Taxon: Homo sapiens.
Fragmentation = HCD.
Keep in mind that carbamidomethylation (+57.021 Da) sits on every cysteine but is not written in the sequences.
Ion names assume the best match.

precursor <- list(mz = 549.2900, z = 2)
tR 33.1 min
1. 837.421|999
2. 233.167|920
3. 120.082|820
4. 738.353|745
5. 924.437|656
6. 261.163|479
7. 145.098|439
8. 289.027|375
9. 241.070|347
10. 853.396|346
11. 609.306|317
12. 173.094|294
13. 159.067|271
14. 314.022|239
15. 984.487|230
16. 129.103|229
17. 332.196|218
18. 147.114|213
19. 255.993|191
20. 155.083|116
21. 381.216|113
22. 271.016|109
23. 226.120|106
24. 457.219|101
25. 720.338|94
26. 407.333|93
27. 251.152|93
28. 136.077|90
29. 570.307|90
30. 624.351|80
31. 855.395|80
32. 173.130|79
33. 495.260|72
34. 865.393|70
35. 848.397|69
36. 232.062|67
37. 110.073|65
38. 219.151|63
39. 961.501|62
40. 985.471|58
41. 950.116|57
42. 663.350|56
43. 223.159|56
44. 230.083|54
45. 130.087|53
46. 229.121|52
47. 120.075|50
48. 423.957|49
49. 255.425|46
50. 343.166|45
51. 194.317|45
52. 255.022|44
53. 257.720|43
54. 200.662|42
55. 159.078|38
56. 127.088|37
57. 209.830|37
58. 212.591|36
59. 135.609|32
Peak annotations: y1 = 147.114; y3 = 332.196; y4 = 495.260; y5 = 609.306; y6 = 738.353; y7 = 837.421; y8 = 984.487; b2 = 261.163; y1-H2O = 129.103; y1-NH3 = 130.087; y6-H2O = 720.338; a2 = 233.167; internal VE = 229.121; internal VEN = 343.166; imm F = 120.082; imm Y = 136.077
ID: LFVENYGQK [0.99]
Calculated monoisotopic mass: 1096.5553 Da; Mass error: +9.2 ppm; Protein: Polycomb protein SUZ12 (SUZ12, Q15022); Protein positions: 638-646; Protein's organism: Homo sapiens; Residues whose order the peaks leave open: G7-Q8